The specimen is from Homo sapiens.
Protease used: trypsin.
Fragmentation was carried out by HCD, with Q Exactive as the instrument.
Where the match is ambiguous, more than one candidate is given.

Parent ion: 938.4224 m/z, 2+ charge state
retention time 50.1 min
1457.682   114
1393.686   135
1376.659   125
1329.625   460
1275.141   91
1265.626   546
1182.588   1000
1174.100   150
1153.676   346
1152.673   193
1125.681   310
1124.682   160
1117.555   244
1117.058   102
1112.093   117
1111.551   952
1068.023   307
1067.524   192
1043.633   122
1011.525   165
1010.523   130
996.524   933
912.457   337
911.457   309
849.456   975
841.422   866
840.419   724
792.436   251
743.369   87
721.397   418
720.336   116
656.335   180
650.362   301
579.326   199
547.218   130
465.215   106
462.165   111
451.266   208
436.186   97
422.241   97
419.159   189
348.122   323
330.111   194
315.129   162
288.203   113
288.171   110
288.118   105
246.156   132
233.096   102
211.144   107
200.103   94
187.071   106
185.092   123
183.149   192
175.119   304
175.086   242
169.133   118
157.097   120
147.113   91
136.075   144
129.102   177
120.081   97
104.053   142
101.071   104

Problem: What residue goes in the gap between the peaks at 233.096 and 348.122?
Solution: The two peaks differ by 115.026; this matches aspartate (D), residue mass 115.027.

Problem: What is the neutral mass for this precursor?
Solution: M = (m/z − 1.00728) × 2 = 1874.830 Da.

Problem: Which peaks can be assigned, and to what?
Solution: y1 +R at 175.119, y2 +L at 288.203, y3 +Y at 451.266, y4 +Q at 579.326, y5 +A at 650.362, y6 +A at 721.397, y7 +A at 792.436, y8 +G at 849.456, y9 +F at 996.524, y10 +D at 1111.551, y11 +A at 1182.588, y12 +M(ox) at 1329.625, y13 +Q at 1457.682, b2 +MT at 233.096, b3 +D at 348.122, b4 +A at 419.159, b5 +Q at 547.218, y12-CH4SO at 1265.626, y13-CH4SO at 1393.686, y13-H2O(2+) at 720.336, b3-H2O at 330.111, internal DA at 187.071, internal AQ at 200.103, internal TDA at 288.118, internal DAQ at 315.129, internal DAQM(ox) at 462.165, Imm-Q at 101.071, Imm-M at 104.053, Imm-F at 120.081, Imm-Y at 136.075

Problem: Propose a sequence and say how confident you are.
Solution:
1) MTDAQM(ox)ADFGAAAQYLR, 0.99

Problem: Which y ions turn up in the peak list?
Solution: y1, y2, y3, y4, y5, y6, y7, y8, y9, y10, y11, y12 and y13.

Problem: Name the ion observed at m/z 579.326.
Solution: At m/z 579.326: y4, corresponding to the last 4 residues (QYLR), charge 1+.

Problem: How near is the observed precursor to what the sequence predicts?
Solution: The calculated m/z comes out at 938.4218, for an error of +0.6 ppm.